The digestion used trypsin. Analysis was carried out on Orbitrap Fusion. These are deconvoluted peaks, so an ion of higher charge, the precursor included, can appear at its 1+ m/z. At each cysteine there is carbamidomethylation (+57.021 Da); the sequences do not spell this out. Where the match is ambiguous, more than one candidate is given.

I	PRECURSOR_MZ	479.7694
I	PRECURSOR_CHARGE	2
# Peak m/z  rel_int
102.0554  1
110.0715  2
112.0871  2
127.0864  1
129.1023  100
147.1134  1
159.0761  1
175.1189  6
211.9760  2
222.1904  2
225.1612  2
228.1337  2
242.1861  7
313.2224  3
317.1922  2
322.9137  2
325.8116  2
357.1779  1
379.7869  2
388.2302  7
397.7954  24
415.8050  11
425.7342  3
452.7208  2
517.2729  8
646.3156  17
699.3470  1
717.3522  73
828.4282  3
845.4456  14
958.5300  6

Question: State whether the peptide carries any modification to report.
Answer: No modification to report.

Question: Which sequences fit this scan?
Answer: LKAEEAAAR
Match confidence: high, 99%
Could also be: nothing close

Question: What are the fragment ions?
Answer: 102.06 is imm. E, 112.09 is imm. R-NH3, 175.12 is y1, 225.16 is b2-NH3, 242.19 is b2, 313.22 is b3, 317.19 is y3, 388.23 is y4, 517.27 is y5, 646.32 is y6, 699.35 is y7-H2O, 717.35 is y7, 828.43 is y8-NH3, 845.45 is y8, 958.53 is precursor

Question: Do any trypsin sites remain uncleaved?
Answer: Missed after K2; count 1.

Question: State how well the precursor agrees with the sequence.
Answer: Using the theoretical m/z of 479.7694, one obtains an error of -0.1 ppm.